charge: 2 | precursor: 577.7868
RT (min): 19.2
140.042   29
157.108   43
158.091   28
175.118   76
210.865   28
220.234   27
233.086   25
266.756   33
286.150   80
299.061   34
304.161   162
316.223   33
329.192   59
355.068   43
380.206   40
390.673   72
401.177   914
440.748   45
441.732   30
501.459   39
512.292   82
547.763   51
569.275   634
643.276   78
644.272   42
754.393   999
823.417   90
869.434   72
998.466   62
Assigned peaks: 175.118 is y1, 512.292 is y4, 754.393 is y7, 998.466 is y9, 286.150 is b2, 401.177 is b3, 643.276 is b6, 390.673 is b7++, 157.108 is y1-H2O, 158.091 is y1-NH3, 569.275 is precursor-NH3++
Potential peptides:
#1 REN(+0.98)GANHVTR, 0.99
Molecular formula: C45H75N19O17 | Share of listed intensity explained: 78% | Bonds covered: 6 of 9 | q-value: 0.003 | Measured neutral mass: 1153.559 Da | Order not fixed by the main ion series: G4-N6, V8-T9

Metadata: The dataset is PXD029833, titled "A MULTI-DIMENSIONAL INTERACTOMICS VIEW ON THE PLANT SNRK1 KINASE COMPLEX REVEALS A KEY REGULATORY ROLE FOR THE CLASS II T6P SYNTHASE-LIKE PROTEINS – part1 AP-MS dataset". Species of origin: Arabidopsis thaliana. Proteins were proteolysed with trypsin.